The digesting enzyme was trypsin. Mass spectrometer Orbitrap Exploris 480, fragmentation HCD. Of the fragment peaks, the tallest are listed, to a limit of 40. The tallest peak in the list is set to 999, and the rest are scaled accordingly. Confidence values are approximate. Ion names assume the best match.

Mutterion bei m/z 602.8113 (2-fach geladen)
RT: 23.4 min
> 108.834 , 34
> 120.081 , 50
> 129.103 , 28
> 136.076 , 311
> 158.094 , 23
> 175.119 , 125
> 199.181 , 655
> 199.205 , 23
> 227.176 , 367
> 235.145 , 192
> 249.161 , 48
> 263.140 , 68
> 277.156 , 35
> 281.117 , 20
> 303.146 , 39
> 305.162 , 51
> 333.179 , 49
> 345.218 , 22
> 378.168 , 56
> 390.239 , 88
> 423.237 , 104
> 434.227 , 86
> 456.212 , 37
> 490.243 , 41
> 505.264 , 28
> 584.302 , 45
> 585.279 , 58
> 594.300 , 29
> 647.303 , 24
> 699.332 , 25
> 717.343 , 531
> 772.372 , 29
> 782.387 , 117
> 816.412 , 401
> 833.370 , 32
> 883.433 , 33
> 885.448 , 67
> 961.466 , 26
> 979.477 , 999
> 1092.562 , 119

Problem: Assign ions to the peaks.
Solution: 175.119 -> y1 +R, 423.237 -> y3 +TF, 772.372 -> y6 +AYD, 885.448 -> y7 +L, 782.387 -> b6, 883.433 -> b7 +T, 158.094 -> y1-NH3, 305.162 -> y2-NH3, 434.227 -> y7-H2O^2+, 303.146 -> b2-NH3, 594.300 -> precursor-NH3^2+, 120.081 -> imm(F), 136.076 -> imm(Y)

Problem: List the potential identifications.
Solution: YRLAYDTFR
Confidence: very high, 99%

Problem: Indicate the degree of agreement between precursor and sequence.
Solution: The calculated m/z comes out at 602.8091, for an error of +3.6 ppm.